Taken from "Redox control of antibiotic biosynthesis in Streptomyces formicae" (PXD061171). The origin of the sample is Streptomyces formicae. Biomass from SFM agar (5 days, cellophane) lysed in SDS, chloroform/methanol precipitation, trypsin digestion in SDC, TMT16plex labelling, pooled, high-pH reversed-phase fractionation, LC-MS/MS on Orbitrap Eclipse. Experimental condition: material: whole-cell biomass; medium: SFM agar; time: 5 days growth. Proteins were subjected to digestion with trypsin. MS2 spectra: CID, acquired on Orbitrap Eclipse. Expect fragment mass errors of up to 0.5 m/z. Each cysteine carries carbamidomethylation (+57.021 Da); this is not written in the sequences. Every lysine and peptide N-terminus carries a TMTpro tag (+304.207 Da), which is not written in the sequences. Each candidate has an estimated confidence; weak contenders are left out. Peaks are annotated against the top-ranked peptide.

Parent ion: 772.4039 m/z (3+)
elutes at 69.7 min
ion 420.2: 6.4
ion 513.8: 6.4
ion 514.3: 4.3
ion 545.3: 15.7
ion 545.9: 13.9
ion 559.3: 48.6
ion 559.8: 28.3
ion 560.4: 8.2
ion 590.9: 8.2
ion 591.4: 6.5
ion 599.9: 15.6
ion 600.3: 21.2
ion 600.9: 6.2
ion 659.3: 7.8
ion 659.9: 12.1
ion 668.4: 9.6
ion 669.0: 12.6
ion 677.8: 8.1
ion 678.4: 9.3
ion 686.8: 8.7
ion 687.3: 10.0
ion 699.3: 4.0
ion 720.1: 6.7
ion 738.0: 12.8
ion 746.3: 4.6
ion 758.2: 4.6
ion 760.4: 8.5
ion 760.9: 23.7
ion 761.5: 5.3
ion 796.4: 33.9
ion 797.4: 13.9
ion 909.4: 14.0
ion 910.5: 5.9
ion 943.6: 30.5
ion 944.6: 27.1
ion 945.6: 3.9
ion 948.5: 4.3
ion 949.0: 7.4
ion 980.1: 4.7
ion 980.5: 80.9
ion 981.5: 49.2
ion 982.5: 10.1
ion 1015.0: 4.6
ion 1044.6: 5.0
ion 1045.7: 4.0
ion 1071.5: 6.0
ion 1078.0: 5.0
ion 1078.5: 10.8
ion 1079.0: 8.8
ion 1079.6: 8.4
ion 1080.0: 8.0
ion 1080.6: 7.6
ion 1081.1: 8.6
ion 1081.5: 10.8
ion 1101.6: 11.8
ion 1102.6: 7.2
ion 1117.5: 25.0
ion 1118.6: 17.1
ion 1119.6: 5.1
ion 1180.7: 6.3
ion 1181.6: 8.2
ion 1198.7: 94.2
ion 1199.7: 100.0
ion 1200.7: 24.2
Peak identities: [(943.6, "y9"), (1044.6, "y10 +T"), (1101.6, "y11 +G"), (1198.7, "y12 +P"), (599.9, "y12^2"), (668.4, "y13^2 +H"), (760.9, "y15^2 +LA"), (545.9, "y16^3 +D"), (948.5, "y18^2 +TC"), (420.2, "b1 +D"), (796.4, "b4 +TCD"), (909.4, "b5 +L"), (980.5, "b6 +A"), (1117.5, "b7 +H"), (559.3, "b7^2"), (687.3, "b10^2 +PGT"), (513.8, "y10-H2O^2"), (1180.7, "y12-H2O"), (1181.6, "y12-NH3"), (590.9, "y12-H2O^2"), (677.8, "b10-H2O^2"), (797.4, "b4 M+1"), (910.5, "b5 M+1"), (981.5, "b6 M+1"), (1045.7, "y10 M+1"), (1102.6, "y11 M+1"), (1118.6, "b7 M+1")]
Candidate: DTCDLAHPGTPSSSIALLR [99%]
PTMs: only the fixed ones; Mass error: -0.6 ppm; Share of listed intensity explained: 56%; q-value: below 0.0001; Taxon: Streptomyces formicae; Residues whose order the peaks leave open: T2-C3, P11-R19